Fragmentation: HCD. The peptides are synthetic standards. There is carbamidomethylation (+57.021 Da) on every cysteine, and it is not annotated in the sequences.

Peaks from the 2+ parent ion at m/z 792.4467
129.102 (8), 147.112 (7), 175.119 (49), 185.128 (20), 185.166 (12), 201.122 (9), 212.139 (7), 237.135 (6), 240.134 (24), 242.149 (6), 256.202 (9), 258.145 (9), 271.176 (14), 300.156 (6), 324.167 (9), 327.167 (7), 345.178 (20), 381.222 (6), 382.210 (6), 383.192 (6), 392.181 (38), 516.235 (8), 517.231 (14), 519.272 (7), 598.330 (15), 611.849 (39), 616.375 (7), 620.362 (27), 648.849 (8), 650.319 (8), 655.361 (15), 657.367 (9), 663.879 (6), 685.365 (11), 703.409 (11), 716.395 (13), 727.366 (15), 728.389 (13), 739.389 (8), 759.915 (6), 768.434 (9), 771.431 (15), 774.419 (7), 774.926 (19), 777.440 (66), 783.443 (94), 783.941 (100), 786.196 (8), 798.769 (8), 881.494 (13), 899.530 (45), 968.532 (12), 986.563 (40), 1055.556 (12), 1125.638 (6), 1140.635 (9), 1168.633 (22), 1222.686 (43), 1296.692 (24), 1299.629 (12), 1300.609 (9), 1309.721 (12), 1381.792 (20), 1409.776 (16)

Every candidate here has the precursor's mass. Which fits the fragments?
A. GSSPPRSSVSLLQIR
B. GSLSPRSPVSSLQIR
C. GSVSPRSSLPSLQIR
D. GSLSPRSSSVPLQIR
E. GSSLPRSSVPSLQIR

Answer: B

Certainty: 99%
Peaks accounted for:
y1: 175.119
int. SL: 201.122
b3-H2O: 240.134
int. LQ: 242.149
b3: 258.145
y2-NH3: 271.176
b4-H2O: 327.167
b4: 345.178
b11-H2O++: 519.272
b6: 598.330
y11-NH3++: 611.849
y5: 616.375
y11++: 620.362
b13++: 648.849
y12-NH3++: 655.361
a7: 657.367
y12++: 663.879
b7: 685.365
y6: 703.409
precursor-H2O++: 783.443
precursor-NH3++: 783.941
y8: 899.530
y9: 986.563
b11: 1055.556
y10-NH3: 1125.638
a12: 1140.635
b12: 1168.633
y11-NH3: 1222.686
b13: 1296.692
y12-NH3: 1309.721
b14: 1409.776